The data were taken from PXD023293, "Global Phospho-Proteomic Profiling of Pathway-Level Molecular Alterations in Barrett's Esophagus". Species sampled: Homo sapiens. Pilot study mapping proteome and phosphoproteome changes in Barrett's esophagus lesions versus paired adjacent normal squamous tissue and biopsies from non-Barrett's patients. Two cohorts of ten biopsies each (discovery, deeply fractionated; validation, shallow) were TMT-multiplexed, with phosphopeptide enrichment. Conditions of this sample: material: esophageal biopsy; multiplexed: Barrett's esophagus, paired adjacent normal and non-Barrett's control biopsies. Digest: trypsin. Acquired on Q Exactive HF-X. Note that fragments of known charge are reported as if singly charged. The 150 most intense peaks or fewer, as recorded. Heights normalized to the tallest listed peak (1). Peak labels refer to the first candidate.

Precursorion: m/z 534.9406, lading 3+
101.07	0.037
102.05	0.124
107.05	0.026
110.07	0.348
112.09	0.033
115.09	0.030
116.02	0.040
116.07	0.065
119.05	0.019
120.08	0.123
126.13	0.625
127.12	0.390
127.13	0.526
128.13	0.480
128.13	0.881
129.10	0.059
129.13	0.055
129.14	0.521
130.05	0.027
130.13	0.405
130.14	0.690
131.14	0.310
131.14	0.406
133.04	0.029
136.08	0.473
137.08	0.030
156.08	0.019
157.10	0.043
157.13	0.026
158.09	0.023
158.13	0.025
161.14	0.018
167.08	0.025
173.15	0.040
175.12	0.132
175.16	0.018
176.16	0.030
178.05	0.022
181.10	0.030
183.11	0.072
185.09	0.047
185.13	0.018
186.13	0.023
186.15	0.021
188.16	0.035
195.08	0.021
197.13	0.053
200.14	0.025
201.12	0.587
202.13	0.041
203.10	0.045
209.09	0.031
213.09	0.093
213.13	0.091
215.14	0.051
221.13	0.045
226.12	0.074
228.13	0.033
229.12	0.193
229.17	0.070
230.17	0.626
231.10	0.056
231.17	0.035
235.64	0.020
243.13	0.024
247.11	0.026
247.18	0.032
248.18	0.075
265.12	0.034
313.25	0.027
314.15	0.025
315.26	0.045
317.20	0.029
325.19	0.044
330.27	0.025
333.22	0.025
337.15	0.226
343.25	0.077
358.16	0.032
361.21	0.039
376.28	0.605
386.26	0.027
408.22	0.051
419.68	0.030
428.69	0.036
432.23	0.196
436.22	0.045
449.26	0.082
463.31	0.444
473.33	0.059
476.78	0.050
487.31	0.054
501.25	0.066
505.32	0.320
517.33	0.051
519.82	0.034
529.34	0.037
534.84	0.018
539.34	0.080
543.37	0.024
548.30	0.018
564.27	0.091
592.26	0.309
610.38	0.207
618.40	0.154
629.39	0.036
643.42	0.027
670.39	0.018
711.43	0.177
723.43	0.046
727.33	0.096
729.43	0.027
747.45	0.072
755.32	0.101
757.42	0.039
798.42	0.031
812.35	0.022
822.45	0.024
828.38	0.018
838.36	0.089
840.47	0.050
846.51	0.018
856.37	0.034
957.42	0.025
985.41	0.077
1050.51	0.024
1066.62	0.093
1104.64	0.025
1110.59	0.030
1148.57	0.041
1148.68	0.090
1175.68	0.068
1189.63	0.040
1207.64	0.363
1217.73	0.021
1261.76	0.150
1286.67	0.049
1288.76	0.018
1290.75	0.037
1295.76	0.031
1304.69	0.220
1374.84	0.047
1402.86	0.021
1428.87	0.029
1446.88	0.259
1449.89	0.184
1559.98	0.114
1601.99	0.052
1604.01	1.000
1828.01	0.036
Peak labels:
m/z 102.05: imm. E
m/z 126.13: reporter ion
m/z 127.12: reporter ion
m/z 127.13: reporter ion
m/z 128.13: reporter ion
m/z 128.13: reporter ion
m/z 129.13: reporter ion
m/z 129.14: reporter ion
m/z 130.13: reporter ion
m/z 130.14: reporter ion
m/z 131.14: reporter ion
m/z 131.14: reporter ion
m/z 133.04: imm. C(cam)
m/z 136.08: imm. Y
m/z 137.08: imm. Y isotope
m/z 230.17: cleaved tag
m/z 231.17: cleaved tag isotope
m/z 317.20: b(1)
m/z 376.28: y(1)
m/z 432.23: b(2)
m/z 487.31: y(2)-H2O
m/z 505.32: y(2)
m/z 564.27: a(3)
m/z 592.26: b(3)
m/z 618.40: y(3)
m/z 727.33: a(4)
m/z 729.43: y(4)-H2O
m/z 747.45: y(4)
m/z 755.32: b(4)
m/z 828.38: a(5)
m/z 838.36: b(5)-H2O
m/z 856.37: b(5)
m/z 957.42: a(6)
m/z 985.41: b(6)
First choice: (+229.16)-SDC(+57.02)YTELEK(+229.16) [99%]
PTMs: a TMT 6/10/11-plex tag on the N-terminus, carbamidomethylation on C3 and a TMT 6/10/11-plex tag on K9 | Precursor mass error: -0.8 ppm | Matched intensity: 51% | Protein: Protein S100-A16 (S100A16, Q96FQ6) | Position in protein: 2-10 | Precursor neutral mass: 1601.800 Da